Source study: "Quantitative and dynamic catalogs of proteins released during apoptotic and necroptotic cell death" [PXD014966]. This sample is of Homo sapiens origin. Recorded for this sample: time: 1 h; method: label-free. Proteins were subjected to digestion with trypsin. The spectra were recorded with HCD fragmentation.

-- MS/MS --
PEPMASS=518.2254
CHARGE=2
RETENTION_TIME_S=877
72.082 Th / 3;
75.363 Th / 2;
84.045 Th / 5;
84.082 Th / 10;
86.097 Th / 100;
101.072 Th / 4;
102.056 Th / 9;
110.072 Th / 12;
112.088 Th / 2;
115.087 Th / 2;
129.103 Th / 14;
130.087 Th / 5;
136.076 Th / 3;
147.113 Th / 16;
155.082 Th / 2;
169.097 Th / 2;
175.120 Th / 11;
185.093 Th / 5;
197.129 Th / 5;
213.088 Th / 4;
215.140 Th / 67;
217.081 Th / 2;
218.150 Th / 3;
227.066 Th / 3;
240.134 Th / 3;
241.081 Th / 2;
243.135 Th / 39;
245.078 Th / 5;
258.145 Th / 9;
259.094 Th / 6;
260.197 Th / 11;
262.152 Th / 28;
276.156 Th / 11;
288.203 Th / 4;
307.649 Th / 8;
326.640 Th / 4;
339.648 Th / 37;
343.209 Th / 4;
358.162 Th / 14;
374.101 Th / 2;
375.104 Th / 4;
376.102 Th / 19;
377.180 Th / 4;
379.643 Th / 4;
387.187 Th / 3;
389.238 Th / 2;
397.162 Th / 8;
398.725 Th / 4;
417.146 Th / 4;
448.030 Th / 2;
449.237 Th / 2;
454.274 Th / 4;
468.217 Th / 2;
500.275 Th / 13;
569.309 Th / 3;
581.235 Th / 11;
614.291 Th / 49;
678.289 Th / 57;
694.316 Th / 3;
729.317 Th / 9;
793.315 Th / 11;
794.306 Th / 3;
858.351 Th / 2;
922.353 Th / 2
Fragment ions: imm(L/I) 86.097, a2 215.140, y6 678.289, y6-CH4SO 614.291, b2 243.135, y6^2 339.648, y2 262.152, b3 358.162, y1 175.120, y5 581.235, y7 793.315, imm(E) 102.056, y7-CH4SO 729.317, y7^2 397.162, y6-CH4SO^2 307.649, imm(E-H2O) 84.045, int DP-CO 185.093, int ED 245.078, int DPGM[Oxidation] 417.146, y3 377.180, int DP 213.088, int ED-H2O 227.066, int ED-CO 217.081, int PG 155.082, y8 922.353, imm(R-NH3) 112.088
Proposed sequence: LEDPGM[Oxidation]DSR
Est. probability: 99%
Mods: oxidation on M6; Molecular formula: C40H66N12O18S; Theoretical neutral mass: 1034.4339 Da; Intensity explained: 71%; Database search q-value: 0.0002; Order not shown by the fragments: G5-M6